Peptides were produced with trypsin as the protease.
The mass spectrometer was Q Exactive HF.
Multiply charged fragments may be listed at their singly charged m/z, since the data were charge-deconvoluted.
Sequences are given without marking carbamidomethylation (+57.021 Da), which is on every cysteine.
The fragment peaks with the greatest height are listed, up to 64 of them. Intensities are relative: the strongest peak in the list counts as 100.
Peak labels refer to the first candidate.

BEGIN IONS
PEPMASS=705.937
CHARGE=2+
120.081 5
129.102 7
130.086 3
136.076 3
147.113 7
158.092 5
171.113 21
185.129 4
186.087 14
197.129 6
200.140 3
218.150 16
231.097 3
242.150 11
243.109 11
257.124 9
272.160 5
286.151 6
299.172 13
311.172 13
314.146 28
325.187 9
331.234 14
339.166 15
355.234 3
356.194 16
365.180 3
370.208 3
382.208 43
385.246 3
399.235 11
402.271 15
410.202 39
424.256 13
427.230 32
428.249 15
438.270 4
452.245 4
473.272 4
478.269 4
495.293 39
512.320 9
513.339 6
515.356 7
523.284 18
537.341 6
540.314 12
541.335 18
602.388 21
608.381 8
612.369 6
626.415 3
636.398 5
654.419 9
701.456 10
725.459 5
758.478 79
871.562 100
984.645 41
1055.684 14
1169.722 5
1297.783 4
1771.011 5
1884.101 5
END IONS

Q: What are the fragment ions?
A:
147.113  y1+ +K
218.150  y2+ +A
331.234  y3+ +I
402.271  y4+ +A
515.356  y5+ +L
602.388  y6+ +S
701.456  y7+ +V
758.478  y8+ +G
871.562  y9+ +L
984.645  y10+ +I
1055.684  y11+ +A
1169.722  y12+ +N
1297.783  y14+ +GA
171.113  b2+ +LG
242.150  b3+ +A
356.194  b4+ +N
427.230  b5+ +A
540.314  b6+ +I
129.102  y1-H2O+
130.086  y1-NH3+
200.140  y2-H2O+
385.246  y4-NH3+
612.369  y13-NH3++
339.166  b4-NH3+
410.202  b5-NH3+
523.284  b6-NH3+
399.235  a5+
512.320  a6+
158.092  int AN-CO
185.129  int AI
186.087  int AN
243.109  int GAN
257.124  int ANA
272.160  int SLA
299.172  int NAI
314.146  int GANA
355.234  int AILG
370.208  int ANAI

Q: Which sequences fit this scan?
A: LGANAILGVSLAIAK (0.99)

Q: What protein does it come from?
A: Enolase (BJF96_g7533, A0A2J8FR21), residues 106 to 120.

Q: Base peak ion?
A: m/z 871.562 is y9+: the last 9 residues (LGVSLAIAK), charge 1+.

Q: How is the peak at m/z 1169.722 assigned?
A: The m/z 1169.722 peak is y12+, meaning the last 12 residues (NAILGVSLAIAK), charge 1+.